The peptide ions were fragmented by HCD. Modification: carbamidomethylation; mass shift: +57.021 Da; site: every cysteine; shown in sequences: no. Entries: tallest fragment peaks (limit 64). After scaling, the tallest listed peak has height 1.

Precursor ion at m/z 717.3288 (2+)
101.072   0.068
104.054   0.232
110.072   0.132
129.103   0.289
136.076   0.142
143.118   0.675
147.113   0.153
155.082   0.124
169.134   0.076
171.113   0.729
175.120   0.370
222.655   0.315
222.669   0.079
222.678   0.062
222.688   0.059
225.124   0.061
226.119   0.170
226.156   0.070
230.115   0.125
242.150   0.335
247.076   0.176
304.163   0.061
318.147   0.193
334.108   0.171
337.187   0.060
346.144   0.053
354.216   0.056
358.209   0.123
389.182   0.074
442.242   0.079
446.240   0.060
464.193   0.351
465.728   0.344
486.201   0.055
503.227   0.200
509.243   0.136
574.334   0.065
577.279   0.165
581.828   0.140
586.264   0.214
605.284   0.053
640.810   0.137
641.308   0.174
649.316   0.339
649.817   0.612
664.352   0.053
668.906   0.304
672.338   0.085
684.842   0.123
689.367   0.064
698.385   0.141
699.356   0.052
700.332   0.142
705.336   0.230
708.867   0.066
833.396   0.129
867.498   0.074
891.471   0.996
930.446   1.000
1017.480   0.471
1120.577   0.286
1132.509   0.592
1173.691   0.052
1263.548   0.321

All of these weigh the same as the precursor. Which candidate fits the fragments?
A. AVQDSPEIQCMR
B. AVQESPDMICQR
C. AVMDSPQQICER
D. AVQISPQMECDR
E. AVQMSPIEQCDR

C

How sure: very high, 99%
Peak assignments: Q immonium 101.072 | M immonium 104.054 | a2 143.118 | b2 171.113 | y1 175.120 | PQ internal 226.119 | QI internal 242.150 | MD internal 247.076 | y2 304.163 | MDS internal 334.108 | VMD internal 346.144 | y3 464.193 | y7++ 465.728 | b5-H2O 486.201 | y8++ 509.243 | y4 577.279 | y5 705.336 | y6 833.396 | y7 930.446 | y8 1017.480 | y9 1132.509 | y10 1263.548